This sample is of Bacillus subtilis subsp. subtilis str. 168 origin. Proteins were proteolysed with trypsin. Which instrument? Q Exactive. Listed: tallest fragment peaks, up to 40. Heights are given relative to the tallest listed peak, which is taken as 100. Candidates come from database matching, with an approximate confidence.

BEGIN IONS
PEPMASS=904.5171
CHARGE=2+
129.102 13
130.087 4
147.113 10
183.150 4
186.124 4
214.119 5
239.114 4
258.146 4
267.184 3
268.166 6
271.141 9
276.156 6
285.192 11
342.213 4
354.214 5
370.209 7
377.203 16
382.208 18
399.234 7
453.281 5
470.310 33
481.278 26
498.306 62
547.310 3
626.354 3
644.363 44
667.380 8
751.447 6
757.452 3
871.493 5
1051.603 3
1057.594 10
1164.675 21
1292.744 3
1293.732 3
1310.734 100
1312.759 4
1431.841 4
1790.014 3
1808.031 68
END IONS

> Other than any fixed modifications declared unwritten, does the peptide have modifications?
None.

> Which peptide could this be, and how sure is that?
  KGVNVPGVSVNLPGITEK (almost certain, 99%)

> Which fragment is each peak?
129.102 [y1-H2O] | 130.087 [y1-NH3] | 147.113 [y1] | 186.124 [b2] | 214.119 [int(VN)] | 258.146 [y2-H2O] | 267.184 [b3-H2O] | 268.166 [b3-NH3] | 271.141 [int(GVN)] | 276.156 [y2] | 285.192 [b3] | 370.209 [int(GVNV)] | 377.203 [y3] | 382.208 [b4-NH3] | 399.234 [b4] | 470.310 [a5] | 481.278 [b5-NH3] | 498.306 [b5] | 547.310 [y5] | 626.354 [y6-H2O] | 644.363 [y6] | 751.447 [b8] | 757.452 [y7] | 871.493 [y8] | 1057.594 [y10] | 1164.675 [b12] | 1310.734 [y13] | 1431.841 [b15] | 1808.031 [prec]